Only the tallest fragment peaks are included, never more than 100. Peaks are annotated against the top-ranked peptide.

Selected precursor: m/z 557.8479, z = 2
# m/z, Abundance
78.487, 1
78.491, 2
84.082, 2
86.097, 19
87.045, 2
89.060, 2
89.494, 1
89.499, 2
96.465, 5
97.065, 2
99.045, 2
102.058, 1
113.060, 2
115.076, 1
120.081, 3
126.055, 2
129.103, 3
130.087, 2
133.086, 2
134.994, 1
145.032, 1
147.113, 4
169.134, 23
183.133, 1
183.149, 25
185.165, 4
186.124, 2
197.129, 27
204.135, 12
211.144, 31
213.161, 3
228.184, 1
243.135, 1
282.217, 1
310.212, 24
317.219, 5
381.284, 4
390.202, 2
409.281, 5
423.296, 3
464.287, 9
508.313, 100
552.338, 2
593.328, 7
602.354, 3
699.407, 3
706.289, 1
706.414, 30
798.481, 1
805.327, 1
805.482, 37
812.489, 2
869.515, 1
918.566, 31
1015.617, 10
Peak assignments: 147.113 y1+ +K, 204.135 y2+ +G, 317.219 y3+ +L, 464.287 y4+ +F, 593.328 y5+ +E, 706.414 y6+ +L, 805.482 y7+ +V, 918.566 y8+ +L, 1015.617 y9+ +P, 508.313 y9++, 197.129 b2+ +VP, 310.212 b3+ +L, 409.281 b4+ +V, 798.481 b7+ +LEF, 129.103 y1-H2O+, 130.087 y1-NH3+, 186.124 y2-H2O+, 169.134 a2+, 282.217 a3+, 381.284 a4+, 183.149 int PL-CO, 185.165 int LV-CO, 211.144 int PL, 213.161 int LV, 243.135 int LE, 390.202 int LEF, 423.296 int PLVL, 552.338 int PLVLE, 699.407 int PLVLEF, 84.082 Imm-K-NH3, 86.097 Imm-L/I, 120.081 Imm-F
Candidate sequences:
- VPLVLEFLGK (0.99)
Modified residues: none
Monoisotopic mass: 1113.6798 Da
Bond coverage: 9 of 9
Protein match: Uncharacterized protein (WBGene00117036, A0A2A6CP70)
Residues: 206-215
Protein's organism: Pristionchus pacificus
Observed mass: 1113.681 Da
Order taken from the database: none

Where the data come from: The study's record names Caenorhabditis briggsae and Pristionchus pacificus. Protein digestion was performed with trypsin. Tandem mass spectra were obtained on Q Exactive Plus by means of HCD fragmentation.